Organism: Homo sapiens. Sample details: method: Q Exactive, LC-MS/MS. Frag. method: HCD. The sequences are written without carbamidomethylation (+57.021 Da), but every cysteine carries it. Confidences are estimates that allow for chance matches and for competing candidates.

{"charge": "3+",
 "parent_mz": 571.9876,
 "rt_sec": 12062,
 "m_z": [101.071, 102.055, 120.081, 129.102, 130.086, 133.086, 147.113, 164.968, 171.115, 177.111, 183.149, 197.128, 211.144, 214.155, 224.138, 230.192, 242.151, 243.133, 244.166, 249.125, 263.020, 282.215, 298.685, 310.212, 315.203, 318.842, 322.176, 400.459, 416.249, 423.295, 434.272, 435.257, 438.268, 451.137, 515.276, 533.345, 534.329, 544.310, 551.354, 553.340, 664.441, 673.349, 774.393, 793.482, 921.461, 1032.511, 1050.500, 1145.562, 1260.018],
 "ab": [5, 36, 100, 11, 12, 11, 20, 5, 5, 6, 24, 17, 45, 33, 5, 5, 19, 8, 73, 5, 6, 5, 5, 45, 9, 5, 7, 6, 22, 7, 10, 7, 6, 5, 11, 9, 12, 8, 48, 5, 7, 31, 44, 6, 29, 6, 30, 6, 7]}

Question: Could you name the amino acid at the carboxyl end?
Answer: Lysine, symbol K.

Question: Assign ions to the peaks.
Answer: y1 (147.113), y2 (244.166), y3 (315.203), y4 (416.249), y5 (544.310), y6 (673.349), y7 (774.393), y8 (921.461), y9 (1050.500), b2 (242.151), b5 (551.354), b6 (664.441), b7 (793.482), y1-H2O (129.102), y1-NH3 (130.086), y9-H2O (1032.511), b2-H2O (224.138), b3-NH3 (322.176), b4-H2O (434.272), b4-NH3 (435.257), b5-H2O (533.345), b5-NH3 (534.329), a1 (101.071), a2 (214.155), int LP-CO (183.149), int LP (211.144), int IE (243.133), int FT (249.125), int PLV (310.212), int LPLV (423.295), imm(E) (102.055), imm(F) (120.081)

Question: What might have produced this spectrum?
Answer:
1. QLPLVIEFTEQTAPK, very high

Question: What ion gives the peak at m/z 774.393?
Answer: The ion at m/z 774.393 is y7, corresponding to the last 7 residues (TEQTAPK), charge 1+.